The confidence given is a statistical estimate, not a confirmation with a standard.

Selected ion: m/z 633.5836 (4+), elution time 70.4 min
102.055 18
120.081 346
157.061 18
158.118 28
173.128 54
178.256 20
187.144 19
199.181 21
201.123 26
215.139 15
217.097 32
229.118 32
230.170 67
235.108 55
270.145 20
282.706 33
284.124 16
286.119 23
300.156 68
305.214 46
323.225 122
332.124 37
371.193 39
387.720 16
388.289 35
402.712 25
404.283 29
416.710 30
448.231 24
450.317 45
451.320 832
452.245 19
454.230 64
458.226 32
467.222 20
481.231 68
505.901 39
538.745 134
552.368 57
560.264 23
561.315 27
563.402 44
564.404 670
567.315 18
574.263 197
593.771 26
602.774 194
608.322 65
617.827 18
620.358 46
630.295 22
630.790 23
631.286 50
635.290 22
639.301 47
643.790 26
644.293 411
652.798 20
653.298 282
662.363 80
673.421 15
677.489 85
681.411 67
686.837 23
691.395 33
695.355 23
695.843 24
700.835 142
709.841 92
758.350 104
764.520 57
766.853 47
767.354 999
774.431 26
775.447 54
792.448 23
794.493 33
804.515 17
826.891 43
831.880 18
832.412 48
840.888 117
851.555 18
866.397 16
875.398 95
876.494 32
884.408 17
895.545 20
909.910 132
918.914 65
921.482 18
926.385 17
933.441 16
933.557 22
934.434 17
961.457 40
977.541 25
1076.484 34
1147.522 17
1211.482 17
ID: [TMTpro]-TSDSHEDAGTLDFSSLLK[TMTpro]
ID confidence: 0.99
Calculated mass: 2530.3048 Da
Precursor mass error: +0.2 ppm
Intensity explained: 73%
Cleavages seen: 15 of 17
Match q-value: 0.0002
From protein: Myosin-binding protein C, cardiac-type (Mybpc3, Q3UIK0)
Taxon: Mus musculus
Precursor neutral mass: 2530.305 Da
Order taken from the database: T1-D3
Ions assigned:
- imm(E), 102.055
- imm(F), 120.081
- int(SL-CO), 173.128
- int(TL-CO), 187.144
- int(SL), 201.123
- int(TL), 215.139
- int(FS-H2O), 217.097
- int(LD), 229.118
- int(FS), 235.108
- y2++, 282.706
- intact tag, 305.214
- b5++, 416.710
- y1, 451.320
- b6++, 481.231
- b7++, 538.745
- y2, 564.404
- b8++, 574.263
- b9-H2O++, 593.771
- b9++, 602.774
- b3, 608.322
- b10-H2O++, 644.293
- b10++, 653.298
- y3, 677.489
- b4, 695.355
- b11-H2O++, 700.835
- b11++, 709.841
- b12-H2O++, 758.350
- y4, 764.520
- b12++, 767.354
- b13-H2O++, 831.880
- b5, 832.412
- b13++, 840.888
- y5, 851.555
- b14-H2O++, 875.398
- b14++, 884.408
- b15-H2O++, 918.914
- b6, 961.457
- b7, 1076.484
- b8, 1147.522

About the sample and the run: This one is from Mus musculus. Experimental condition: material: heart. Digestion protease: trypsin. How were the spectra acquired? On Orbitrap Fusion Lumos, using HCD.